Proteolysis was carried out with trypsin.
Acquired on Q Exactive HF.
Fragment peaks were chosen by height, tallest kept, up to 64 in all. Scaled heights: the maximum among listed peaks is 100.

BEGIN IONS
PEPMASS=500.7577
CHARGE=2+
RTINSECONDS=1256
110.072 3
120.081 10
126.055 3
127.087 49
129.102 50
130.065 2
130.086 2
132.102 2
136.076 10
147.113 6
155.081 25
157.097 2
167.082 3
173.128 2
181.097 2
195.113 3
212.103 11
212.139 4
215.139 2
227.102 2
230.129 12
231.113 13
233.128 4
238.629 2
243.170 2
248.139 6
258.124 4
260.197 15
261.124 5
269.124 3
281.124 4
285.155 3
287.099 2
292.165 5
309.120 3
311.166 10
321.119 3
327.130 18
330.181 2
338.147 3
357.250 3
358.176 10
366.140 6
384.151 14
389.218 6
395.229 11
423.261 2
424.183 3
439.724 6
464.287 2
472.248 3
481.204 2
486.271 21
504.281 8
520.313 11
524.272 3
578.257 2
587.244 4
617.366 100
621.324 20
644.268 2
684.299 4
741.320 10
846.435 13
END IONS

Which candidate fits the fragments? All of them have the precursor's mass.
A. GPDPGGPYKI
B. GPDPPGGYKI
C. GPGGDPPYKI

GPGGDPPYKI, listed as C.

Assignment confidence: 0.99
Fragment assignments:
m/z 127.087: a2
m/z 132.102: y1
m/z 136.076: Imm-Y
m/z 155.081: b2
m/z 195.113: internal PP
m/z 212.103: b3
m/z 233.128: internal PY-CO
m/z 243.170: y2-NH3
m/z 260.197: y2
m/z 261.124: internal PY
m/z 269.124: b4
m/z 292.165: internal YK
m/z 327.130: internal PGGD
m/z 358.176: internal PPY
m/z 366.140: b5-H2O
m/z 384.151: b5
m/z 389.218: internal PYK
m/z 423.261: y3
m/z 424.183: internal PGGDP
m/z 472.248: y9++
m/z 481.204: b6
m/z 486.271: internal PPYK
m/z 520.313: y4
m/z 578.257: b7
m/z 617.366: y5
m/z 741.320: b8
m/z 846.435: y8